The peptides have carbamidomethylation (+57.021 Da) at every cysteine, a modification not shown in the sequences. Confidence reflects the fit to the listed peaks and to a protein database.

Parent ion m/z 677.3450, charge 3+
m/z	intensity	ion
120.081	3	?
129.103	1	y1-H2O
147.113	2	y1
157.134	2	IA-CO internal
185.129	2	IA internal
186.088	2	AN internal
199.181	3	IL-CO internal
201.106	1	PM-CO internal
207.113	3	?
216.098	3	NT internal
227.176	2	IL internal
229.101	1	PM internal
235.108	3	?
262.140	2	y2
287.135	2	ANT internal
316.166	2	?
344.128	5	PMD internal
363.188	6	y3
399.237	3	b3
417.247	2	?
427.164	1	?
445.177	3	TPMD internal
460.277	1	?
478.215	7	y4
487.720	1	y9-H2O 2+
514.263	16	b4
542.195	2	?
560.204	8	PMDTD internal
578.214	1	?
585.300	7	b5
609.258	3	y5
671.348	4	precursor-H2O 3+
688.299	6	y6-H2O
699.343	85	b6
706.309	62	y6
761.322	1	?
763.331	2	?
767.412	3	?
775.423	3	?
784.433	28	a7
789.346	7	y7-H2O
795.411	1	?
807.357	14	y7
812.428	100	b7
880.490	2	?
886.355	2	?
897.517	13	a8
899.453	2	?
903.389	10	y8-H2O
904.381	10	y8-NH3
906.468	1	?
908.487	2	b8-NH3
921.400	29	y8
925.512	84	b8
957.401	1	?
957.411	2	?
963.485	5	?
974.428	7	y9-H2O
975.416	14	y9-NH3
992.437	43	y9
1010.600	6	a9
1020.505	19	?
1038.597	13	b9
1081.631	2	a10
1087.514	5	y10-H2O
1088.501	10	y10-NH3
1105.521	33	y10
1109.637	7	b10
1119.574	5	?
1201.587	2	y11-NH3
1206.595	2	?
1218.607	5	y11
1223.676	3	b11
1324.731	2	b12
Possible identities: {"RIEN[Deamidated]ANILIANTPMDTDK": "tentative, 50%", "RLEN[Deamidated]ANILIANTPMDTDK": "tentative, 50%"}
The sequence fits with Ile and with Leu.
Precursor neutral mass: 2029.013 Da

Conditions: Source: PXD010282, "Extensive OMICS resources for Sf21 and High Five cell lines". The study covers Spodoptera frugiperda and Trichoplusia ni. Sample details: strain: High Five; material: cells; extract: tryptic peptides, high pH reversed-phase prefractionated; method: MaxQuant Andromeda peak list, HCD FTMS. Proteins were subjected to digestion with trypsin. Note that fragments of known charge are reported as if singly charged.